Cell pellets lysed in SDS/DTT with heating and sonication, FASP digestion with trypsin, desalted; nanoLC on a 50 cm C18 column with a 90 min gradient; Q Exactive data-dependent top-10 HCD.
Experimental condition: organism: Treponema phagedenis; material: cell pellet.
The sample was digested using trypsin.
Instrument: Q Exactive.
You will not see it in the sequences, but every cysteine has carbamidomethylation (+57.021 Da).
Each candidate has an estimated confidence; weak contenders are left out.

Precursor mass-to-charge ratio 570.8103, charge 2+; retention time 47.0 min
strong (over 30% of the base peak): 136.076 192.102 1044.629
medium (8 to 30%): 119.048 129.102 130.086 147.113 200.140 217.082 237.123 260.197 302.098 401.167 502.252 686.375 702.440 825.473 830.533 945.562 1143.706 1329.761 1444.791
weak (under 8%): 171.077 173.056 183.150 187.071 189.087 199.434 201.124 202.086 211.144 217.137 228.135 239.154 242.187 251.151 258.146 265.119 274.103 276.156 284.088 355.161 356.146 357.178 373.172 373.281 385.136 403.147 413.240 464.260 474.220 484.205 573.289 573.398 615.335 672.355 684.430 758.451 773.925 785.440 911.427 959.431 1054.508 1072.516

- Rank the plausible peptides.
  TDVPLLPEEK (very high, 99%)

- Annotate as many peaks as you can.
  129.102 [y1-18], 130.086 [y1-17], 147.113 [y1], 189.087 [a2], 217.082 [b2], 258.146 [y2-18], 276.156 [y2], 413.240 [y7^2], 502.252 [y4], 615.335 [y5], 825.473 [y7]
Further peaks fit a co-eluting peptide: YTDGEVVDKESLILK, charge 3, m/z 570.31; its peaks: 260.197 [y2], 265.119 [b2], 373.281 [y3], 573.398 [y5], 702.440 [y6], 830.533 [y7], 945.562 [y8], 1044.629 [y9], 1143.706 [y10], 1329.761 [y12], 1444.791 [y13]